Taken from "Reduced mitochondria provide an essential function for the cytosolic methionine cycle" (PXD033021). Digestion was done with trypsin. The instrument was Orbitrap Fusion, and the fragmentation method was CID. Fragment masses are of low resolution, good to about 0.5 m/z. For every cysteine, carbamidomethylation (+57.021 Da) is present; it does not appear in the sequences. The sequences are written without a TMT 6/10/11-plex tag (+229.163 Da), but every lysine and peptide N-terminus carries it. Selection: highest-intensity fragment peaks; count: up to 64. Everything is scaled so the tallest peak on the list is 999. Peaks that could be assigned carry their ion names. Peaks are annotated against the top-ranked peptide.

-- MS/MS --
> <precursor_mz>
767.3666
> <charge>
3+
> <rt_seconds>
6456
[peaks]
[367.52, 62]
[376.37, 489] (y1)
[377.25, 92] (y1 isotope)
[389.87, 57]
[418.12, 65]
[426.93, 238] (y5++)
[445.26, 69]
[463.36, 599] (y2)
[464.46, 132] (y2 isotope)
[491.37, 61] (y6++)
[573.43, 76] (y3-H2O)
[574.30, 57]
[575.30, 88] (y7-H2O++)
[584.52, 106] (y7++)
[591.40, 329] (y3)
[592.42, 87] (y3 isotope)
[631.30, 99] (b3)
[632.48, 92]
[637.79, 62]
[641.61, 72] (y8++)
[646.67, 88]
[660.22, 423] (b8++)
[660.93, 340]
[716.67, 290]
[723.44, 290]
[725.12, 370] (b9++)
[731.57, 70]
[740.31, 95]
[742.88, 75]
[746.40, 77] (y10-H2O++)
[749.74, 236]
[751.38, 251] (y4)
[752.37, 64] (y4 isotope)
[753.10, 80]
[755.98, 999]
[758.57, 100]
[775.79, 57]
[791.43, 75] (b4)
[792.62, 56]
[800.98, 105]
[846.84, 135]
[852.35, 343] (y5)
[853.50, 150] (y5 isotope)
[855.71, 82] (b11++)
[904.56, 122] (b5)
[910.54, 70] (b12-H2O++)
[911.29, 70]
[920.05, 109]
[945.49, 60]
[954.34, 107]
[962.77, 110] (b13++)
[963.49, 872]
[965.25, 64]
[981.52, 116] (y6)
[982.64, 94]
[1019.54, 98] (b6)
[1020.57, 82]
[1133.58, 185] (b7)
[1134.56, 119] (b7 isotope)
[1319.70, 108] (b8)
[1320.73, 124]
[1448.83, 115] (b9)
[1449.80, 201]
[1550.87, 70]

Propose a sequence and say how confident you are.
SQWCLDNWETCQSK
How sure: very high